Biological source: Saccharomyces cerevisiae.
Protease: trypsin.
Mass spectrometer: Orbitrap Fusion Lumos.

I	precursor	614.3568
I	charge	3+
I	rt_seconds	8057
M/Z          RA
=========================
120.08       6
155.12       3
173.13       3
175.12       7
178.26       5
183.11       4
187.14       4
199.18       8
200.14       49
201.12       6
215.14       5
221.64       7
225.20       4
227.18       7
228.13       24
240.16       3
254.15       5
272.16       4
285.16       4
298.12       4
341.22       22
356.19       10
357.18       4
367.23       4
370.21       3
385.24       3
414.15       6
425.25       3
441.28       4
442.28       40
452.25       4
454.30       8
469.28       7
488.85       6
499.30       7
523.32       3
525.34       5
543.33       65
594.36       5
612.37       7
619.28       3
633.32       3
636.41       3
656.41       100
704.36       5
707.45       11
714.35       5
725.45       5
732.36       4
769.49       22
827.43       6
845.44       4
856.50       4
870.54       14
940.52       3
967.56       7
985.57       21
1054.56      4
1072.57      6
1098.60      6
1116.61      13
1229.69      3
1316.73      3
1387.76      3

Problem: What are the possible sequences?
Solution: NILIASLMDTLITPAVR, probability 99%

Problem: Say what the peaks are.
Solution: [(173.13, "internal SL-CO"), (175.12, "y(1)"), (183.11, "internal SL-H2O"), (187.14, "internal TL-CO"), (199.18, "internal IL-CO"), (200.14, "a(2)"), (201.12, "internal SL"), (215.14, "internal TL"), (221.64, "y(4)++"), (227.18, "internal IL"), (228.13, "b(2)"), (254.15, "internal IAS-H2O"), (272.16, "internal IAS"), (341.22, "b(3)"), (385.24, "internal LIAS"), (425.25, "y(4)-NH3"), (442.28, "y(4)"), (454.30, "b(4)"), (525.34, "b(5)"), (543.33, "y(5)"), (594.36, "b(6)-H2O"), (612.37, "b(6)"), (656.41, "y(6)"), (707.45, "b(7)-H2O"), (725.45, "b(7)"), (769.49, "y(7)"), (856.50, "b(8)"), (870.54, "y(8)"), (967.56, "y(9)-H2O"), (985.57, "y(9)"), (1054.56, "b(10)-H2O"), (1072.57, "b(10)"), (1098.60, "y(10)-H2O"), (1116.61, "y(10)"), (1229.69, "y(11)"), (1316.73, "y(12)"), (1387.76, "y(13)")]